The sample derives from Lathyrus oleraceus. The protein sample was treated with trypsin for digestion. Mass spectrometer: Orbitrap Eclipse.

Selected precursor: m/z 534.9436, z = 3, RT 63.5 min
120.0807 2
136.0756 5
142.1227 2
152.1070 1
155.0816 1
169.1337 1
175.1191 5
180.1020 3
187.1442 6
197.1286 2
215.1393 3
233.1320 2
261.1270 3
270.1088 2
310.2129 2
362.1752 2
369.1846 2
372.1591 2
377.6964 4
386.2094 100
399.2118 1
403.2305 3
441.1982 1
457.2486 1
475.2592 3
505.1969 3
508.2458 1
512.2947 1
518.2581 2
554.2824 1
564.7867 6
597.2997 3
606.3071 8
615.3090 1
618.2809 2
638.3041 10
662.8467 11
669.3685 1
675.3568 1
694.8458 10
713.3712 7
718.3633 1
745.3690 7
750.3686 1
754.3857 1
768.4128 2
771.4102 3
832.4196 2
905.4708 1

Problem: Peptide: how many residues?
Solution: 13 residues.

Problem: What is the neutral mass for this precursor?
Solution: The neutral mass is 1601.809 Da, from (m/z − 1.00728) × 3.

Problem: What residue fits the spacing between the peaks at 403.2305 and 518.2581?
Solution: The difference is 115.0276, which corresponds to aspartate (D), residue mass 115.0269.

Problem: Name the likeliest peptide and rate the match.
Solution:
#1 LTIM(+15.99)IEDPRDVER: 99%

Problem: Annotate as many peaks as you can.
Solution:
mz,ion
386.2094,y6++
662.8467,y11-CH4SO++
638.3041,y10++
694.8458,y11++
606.3071,y10-CH4SO++
713.3712,y12-CH4SO++
745.3690,y12++
564.7867,y9++
187.1442,a2+
175.1191,y1+
377.6964,y6-NH3++
505.1969,internal M(+15.99)IED
261.1270,internal IM(+15.99)
597.2997,internal PRDVE
475.2592,b4+
215.1393,b2+
403.2305,y3+
771.4102,y6+
310.2129,b3-H2O+
197.1286,b2-H2O+
832.4196,b7+
518.2581,y4+
233.1320,internal IM(+15.99)-CO
362.1752,internal TIM(+15.99)
768.4128,b7-CH4SO+
508.2458,y8++
457.2486,b4-H2O+
754.3857,y6-NH3+